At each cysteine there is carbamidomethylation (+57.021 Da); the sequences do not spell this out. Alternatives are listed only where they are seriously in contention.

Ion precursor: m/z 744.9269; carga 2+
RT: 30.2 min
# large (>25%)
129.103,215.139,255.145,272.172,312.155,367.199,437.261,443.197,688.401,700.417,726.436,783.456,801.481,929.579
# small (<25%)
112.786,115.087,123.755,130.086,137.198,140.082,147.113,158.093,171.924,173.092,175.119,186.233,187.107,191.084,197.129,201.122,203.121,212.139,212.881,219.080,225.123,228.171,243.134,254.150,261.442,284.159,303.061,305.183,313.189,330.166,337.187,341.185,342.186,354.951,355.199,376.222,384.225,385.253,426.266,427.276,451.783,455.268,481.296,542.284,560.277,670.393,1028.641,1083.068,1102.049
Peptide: ELSMVKIPSKASAK
Reliability: secure, 99%
Modified residues: none | Chemical formula: C65H117N17O20S | Bond coverage: 9 of 13 | Source protein: Acid-sensing ion channel 1 (ASIC1, P78348) | Location: 375-388 | Order not fixed by the main ion series: E1-L2, P8-K10, S12-A13
Peak assignments: y1-H2O (129.103), y1-NH3 (130.086), y1 (147.113), y2-NH3 (201.122), a2 (215.139), b2-H2O (225.123), b2 (243.134), y3 (305.183), b3-H2O (312.155), int. PSK (313.189), b3 (330.166), y4 (376.222), int. PSKA (384.225), b4-H2O (443.197), b5 (560.277), y7-H2O (670.393), y7 (688.401), y8 (801.481), y9 (929.579), y10 (1028.641)

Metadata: Sample from Homo sapiens. Enzyme: trypsin. Note that fragmentation was by HCD.